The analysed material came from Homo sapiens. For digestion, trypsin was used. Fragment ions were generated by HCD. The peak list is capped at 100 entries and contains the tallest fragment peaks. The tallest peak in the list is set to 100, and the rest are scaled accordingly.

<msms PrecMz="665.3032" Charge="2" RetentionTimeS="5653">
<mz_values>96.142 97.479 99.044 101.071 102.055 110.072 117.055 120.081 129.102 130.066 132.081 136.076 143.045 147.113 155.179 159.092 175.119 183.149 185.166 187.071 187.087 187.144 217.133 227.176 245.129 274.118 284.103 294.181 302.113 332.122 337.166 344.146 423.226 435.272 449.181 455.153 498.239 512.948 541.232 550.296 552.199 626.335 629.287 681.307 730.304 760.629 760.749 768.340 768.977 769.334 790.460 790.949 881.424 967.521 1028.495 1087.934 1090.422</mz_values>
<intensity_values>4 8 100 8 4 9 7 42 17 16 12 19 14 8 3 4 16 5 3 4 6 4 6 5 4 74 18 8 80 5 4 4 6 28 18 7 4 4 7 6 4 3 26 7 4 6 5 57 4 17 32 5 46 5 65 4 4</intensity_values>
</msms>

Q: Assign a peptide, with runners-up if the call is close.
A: DWFLSEEEFK
Confidence in the match: 99%

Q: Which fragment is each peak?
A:
  102.055 imm(E)
  120.081 imm(F)
  129.102 y1-H2O
  147.113 y1
  159.092 imm(W)
  274.118 a2
  284.103 b2-H2O
  294.181 y2
  302.113 b2
  423.226 y3
  449.181 b3
  681.307 y5
  768.340 y6
  881.424 y7
  1028.495 y8

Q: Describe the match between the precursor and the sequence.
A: Calculated m/z: 665.3035; error: -0.5 ppm.

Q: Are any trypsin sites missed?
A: It has none.

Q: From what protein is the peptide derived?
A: Fanconi anemia group M protein (FANCM, Q8IYD8), residues 677 to 686.

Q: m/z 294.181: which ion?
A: m/z 294.181: y2, the last 2 residues (FK), charge 1+.